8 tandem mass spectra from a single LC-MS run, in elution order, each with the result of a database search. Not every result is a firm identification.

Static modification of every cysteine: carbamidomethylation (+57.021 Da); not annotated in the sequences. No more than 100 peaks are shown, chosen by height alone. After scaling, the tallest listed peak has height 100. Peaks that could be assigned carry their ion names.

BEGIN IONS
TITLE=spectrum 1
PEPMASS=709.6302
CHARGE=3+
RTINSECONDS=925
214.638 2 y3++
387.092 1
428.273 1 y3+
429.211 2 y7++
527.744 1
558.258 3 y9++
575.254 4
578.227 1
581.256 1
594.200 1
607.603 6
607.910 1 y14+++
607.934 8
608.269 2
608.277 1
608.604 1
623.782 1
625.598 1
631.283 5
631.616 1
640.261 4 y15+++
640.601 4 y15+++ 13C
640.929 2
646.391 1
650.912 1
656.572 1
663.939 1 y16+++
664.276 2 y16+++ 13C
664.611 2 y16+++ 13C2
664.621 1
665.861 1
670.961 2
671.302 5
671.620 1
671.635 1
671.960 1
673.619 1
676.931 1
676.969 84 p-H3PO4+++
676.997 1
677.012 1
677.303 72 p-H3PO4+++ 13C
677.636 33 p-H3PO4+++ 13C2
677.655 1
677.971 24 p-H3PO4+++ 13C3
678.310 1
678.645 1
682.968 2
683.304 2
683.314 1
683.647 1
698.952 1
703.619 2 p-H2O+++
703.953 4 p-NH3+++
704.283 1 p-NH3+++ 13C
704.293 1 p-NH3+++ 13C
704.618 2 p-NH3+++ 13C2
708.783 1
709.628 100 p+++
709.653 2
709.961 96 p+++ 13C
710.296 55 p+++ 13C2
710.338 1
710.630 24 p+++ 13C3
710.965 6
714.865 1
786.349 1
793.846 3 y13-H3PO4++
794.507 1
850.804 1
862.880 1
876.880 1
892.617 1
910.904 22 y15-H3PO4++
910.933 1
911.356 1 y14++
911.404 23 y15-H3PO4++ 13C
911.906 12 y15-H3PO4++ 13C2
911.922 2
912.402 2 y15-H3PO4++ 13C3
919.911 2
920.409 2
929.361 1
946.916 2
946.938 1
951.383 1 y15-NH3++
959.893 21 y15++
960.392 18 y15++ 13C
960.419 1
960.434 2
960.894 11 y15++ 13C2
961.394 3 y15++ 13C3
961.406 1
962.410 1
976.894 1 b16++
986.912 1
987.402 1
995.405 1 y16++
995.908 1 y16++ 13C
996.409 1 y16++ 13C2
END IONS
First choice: HAPHCLS(+79.97)EEEGEQDRPR (90%)
Chemical formula: C82H128N29O34PS; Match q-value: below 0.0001

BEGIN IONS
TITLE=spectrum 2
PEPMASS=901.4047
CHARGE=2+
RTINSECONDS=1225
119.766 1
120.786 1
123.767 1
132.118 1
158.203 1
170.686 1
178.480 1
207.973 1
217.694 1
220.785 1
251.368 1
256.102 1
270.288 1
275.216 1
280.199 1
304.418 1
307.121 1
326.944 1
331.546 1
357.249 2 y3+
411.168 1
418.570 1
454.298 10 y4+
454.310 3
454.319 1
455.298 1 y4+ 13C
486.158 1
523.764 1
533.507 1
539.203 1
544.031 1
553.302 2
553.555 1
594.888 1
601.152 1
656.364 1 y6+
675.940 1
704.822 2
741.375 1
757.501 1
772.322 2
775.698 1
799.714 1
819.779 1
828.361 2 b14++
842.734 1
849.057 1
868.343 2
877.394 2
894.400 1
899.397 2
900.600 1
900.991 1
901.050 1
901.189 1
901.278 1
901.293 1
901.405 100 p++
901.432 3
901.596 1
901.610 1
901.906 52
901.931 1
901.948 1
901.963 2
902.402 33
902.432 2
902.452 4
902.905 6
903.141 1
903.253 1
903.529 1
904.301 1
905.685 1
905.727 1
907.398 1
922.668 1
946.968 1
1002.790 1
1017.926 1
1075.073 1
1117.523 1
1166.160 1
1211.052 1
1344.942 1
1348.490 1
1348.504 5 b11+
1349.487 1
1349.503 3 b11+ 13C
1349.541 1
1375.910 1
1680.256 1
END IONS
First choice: S(+79.97)SQEEVRSYSDPPLK (40%) or SSQEEVRSY(+79.97)SDPPLK (30%) or SSQEEVRS(+79.97)YSDPPLK (15%)

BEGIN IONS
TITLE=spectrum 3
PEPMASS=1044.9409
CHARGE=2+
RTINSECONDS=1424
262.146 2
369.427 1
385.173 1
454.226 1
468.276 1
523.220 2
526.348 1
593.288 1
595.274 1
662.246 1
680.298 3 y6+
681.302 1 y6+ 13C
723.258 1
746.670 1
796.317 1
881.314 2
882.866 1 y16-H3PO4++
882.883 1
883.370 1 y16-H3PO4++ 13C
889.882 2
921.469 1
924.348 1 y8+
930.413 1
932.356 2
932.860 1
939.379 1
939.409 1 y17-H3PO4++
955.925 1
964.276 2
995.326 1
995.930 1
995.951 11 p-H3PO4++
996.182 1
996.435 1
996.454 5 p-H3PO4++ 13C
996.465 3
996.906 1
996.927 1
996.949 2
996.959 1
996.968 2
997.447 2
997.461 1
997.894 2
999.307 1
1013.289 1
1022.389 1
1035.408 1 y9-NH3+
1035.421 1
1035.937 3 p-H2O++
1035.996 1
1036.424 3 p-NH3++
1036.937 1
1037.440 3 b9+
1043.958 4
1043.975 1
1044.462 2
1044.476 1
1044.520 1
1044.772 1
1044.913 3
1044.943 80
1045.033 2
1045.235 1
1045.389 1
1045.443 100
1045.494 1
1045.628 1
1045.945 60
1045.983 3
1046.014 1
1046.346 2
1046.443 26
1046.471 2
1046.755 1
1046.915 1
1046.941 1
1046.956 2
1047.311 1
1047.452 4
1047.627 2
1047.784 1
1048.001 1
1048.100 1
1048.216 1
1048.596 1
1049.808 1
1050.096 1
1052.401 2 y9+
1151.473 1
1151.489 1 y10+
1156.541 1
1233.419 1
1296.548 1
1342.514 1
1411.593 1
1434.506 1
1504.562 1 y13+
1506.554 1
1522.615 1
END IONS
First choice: LIKDDAS(+79.97)DVQEDSAMEDK (90%)
Chemical formula: C81H134N21O39PS; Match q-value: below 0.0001

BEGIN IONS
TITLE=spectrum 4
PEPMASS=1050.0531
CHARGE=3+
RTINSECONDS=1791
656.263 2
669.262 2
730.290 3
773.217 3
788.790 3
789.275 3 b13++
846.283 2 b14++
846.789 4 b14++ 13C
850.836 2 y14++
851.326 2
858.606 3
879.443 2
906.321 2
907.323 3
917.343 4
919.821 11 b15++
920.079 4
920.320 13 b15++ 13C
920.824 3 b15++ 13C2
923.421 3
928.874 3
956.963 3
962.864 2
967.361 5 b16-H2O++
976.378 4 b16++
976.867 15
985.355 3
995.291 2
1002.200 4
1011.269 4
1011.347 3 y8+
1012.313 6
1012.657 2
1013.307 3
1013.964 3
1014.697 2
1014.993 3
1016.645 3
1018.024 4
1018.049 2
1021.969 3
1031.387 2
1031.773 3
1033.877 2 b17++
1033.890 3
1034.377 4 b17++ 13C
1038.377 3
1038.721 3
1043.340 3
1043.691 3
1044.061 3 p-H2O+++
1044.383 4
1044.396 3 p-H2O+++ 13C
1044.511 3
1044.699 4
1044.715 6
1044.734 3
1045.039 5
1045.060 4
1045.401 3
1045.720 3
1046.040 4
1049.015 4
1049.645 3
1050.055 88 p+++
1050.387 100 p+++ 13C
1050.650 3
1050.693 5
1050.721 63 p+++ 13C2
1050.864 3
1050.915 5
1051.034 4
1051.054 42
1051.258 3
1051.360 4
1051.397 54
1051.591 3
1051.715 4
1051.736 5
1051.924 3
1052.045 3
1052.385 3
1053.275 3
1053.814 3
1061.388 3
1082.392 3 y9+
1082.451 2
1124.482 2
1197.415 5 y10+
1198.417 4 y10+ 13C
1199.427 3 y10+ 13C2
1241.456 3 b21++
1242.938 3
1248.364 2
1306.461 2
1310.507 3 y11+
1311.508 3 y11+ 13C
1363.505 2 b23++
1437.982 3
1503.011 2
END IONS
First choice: S(+79.97)QLDDHPESDDEENFIDANDDEDM(+15.99)EK (70%) or SQLDDHPES(+79.97)DDEENFIDANDDEDM(+15.99)EK (20%)

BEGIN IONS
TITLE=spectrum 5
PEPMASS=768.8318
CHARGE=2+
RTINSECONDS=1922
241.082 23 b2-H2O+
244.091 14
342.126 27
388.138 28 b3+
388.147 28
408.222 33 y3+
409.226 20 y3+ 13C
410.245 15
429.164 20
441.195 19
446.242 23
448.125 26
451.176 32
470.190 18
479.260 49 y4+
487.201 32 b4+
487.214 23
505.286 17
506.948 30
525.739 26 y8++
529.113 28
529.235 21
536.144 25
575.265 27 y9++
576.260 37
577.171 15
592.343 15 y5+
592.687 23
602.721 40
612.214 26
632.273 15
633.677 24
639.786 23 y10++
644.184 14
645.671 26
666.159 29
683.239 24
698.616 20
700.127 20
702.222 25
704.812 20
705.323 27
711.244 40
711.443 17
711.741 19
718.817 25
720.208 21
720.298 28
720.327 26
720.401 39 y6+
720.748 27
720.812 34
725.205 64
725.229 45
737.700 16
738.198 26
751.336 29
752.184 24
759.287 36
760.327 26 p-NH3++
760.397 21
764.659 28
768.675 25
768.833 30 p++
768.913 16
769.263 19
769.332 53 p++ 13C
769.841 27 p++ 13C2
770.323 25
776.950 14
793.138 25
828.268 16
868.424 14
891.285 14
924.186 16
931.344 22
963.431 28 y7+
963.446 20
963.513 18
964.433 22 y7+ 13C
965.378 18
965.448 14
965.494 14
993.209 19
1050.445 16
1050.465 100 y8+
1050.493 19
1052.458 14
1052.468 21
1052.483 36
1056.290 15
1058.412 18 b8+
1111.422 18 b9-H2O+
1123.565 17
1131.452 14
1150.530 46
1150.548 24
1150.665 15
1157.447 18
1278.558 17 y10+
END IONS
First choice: EEEVSY(+79.97)QLAFNK (98%)
Chemical formula: C65H98N15O26P; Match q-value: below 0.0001

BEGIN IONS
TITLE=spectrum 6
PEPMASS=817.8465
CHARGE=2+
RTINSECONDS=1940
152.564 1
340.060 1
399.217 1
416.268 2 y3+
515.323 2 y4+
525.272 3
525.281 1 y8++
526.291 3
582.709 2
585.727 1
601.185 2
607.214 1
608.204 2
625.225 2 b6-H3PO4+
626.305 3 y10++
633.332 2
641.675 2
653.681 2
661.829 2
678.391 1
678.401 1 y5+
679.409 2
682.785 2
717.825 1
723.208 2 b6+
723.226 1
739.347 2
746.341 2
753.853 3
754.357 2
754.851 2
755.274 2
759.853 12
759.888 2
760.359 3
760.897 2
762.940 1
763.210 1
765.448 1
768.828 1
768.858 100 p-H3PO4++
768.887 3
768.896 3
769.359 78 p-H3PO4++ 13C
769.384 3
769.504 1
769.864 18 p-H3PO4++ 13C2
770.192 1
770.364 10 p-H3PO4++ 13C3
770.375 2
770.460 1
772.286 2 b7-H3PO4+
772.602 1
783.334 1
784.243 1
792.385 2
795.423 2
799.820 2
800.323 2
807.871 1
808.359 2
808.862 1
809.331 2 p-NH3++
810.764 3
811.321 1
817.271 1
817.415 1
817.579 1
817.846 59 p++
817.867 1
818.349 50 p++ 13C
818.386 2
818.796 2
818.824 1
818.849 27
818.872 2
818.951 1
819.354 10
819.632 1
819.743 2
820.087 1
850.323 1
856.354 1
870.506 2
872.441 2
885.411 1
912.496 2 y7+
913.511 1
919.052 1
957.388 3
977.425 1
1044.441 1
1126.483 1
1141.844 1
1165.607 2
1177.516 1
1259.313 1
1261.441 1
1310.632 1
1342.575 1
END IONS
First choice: S(+79.97)SESDHFSYVQLR (75%) or SS(+79.97)ESDHFSYVQLR (15%)

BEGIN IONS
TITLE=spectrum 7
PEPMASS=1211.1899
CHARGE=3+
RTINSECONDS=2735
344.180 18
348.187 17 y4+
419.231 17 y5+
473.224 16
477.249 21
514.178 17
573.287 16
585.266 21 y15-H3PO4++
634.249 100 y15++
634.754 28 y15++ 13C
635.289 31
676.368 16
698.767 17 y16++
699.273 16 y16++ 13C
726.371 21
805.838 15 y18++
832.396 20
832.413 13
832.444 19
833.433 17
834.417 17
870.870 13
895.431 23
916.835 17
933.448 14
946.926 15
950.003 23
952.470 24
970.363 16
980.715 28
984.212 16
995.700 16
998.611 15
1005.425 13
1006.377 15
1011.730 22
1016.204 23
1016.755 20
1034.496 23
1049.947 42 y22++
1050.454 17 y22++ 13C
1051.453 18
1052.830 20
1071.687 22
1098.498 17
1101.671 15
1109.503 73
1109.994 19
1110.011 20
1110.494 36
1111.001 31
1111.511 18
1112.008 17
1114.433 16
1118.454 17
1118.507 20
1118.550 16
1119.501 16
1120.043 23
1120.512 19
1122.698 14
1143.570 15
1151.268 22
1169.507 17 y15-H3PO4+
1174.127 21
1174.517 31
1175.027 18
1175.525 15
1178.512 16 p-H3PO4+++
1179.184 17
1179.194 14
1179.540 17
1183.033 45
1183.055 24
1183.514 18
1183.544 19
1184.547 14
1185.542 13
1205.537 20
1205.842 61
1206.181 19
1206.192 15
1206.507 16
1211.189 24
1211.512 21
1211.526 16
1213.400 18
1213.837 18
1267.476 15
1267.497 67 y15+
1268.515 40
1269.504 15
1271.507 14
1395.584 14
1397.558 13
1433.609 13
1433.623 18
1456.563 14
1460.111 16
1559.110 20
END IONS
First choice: LIPLDEECSMDETPYVETLEPGGSGGS(+79.97)PDGAGGSK (60%)

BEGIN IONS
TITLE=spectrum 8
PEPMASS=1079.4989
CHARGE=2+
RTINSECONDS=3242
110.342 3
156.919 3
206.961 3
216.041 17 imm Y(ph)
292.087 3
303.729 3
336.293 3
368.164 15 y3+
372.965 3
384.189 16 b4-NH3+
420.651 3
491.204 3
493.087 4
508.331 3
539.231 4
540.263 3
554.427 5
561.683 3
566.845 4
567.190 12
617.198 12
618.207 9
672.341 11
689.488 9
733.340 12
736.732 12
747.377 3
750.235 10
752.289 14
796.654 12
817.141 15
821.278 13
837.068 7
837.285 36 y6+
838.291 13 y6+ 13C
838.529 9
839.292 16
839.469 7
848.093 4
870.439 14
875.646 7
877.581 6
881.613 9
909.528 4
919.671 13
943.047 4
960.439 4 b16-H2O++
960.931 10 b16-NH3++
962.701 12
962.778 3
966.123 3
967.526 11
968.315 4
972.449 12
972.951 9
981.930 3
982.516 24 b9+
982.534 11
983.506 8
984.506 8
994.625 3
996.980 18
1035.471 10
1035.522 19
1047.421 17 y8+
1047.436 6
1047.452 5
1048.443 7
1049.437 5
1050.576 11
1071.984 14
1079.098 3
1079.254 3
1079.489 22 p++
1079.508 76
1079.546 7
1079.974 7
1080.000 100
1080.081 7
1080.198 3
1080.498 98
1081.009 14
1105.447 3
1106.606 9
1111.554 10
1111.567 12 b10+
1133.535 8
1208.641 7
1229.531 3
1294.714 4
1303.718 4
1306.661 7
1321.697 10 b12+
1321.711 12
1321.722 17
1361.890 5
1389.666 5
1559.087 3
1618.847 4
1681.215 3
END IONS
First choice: TNGKEPELLEPIPY(+79.97)EFMA (90%)
Chemical formula: C95H145N20O33PS; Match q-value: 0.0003

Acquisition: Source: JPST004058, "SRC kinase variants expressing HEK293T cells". Sample: Homo sapiens. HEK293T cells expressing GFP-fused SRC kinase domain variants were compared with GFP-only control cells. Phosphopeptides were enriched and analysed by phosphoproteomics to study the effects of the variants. Sample conditions: strain: HEK293T; material: cell lysate; extract: TiO2 phosphopeptide enrichment. Proteolytic enzyme: trypsin.